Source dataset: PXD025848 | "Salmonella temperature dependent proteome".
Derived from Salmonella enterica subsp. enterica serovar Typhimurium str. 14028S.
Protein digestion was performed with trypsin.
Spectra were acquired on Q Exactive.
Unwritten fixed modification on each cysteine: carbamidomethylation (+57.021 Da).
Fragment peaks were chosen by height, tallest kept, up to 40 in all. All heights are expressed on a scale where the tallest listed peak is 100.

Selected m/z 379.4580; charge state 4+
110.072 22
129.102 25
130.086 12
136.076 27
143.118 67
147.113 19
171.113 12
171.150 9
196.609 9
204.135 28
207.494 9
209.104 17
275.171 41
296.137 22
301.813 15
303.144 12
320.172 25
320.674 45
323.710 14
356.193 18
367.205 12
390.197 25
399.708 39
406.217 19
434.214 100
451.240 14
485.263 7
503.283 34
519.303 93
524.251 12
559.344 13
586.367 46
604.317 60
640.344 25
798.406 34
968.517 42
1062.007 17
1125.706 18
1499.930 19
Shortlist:
1) YRNIGISAHIDAGK [0.99]
Mods: none; Mass error: +1.8 ppm; Matched intensity: 71%; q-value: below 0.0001; Measured neutral mass: 1513.803 Da
Ions assigned:
| m/z | ion |
|---|---|
| 147.113 | y1 |
| 204.135 | y2 |
| 275.171 | y3 |
| 390.197 | y4 |
| 503.283 | y5 |
| 640.344 | y6 |
| 320.674 | y6++ |
| 356.193 | y7++ |
| 798.406 | y8 |
| 399.708 | y8++ |
| 968.517 | y10 |
| 320.172 | b2 |
| 434.214 | b3 |
| 604.317 | b5 |
| 129.102 | y1-H2O |
| 130.086 | y1-NH3 |
| 303.144 | b2-NH3 |
| 406.217 | a3 |
| 143.118 | int. IG-CO |
| 171.113 | int. IG |
| 209.104 | int. AH |
| 296.137 | int. SAH |
| 110.072 | Imm-H |
| 136.076 | Imm-Y |